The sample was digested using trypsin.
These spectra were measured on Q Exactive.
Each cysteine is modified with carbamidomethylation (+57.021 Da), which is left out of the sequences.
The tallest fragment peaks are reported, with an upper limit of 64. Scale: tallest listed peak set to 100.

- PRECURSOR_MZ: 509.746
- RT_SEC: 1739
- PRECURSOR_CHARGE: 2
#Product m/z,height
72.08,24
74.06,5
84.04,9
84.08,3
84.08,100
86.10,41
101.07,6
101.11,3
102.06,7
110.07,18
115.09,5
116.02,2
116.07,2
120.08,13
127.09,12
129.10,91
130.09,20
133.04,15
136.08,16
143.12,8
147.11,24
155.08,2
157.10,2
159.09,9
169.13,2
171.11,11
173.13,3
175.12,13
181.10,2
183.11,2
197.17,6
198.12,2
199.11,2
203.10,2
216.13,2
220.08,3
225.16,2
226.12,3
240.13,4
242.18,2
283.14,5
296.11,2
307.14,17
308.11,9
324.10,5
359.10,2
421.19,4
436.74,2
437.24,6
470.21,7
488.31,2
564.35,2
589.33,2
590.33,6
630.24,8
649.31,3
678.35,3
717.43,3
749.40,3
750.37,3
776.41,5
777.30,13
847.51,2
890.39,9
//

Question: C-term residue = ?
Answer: Lysine [K].

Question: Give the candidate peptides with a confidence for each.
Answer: KLFCYCK [99%]

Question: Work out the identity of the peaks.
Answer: {"K-NH3 immonium": 84.08, "y1-H2O": 129.10, "L/I immonium": 86.10, "y1": 147.11, "y1-NH3": 130.09, "y2": 307.14, "Y immonium": 136.08, "C(cam) immonium": 133.04, "y5": 777.30, "F immonium": 120.08, "y6": 890.39, "y4": 630.24, "y3": 470.21, "internal-LFC": 421.19, "a1": 101.11, "b2-NH3": 225.16, "b2": 242.18}

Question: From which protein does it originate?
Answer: Uncharacterized protein (DPMN_181099, A0A9D4DCV8), residues 71 to 77.

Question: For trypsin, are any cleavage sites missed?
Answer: 1 in total, after K1.

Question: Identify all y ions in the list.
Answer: y1, y2, y3, y4, y5 and y6.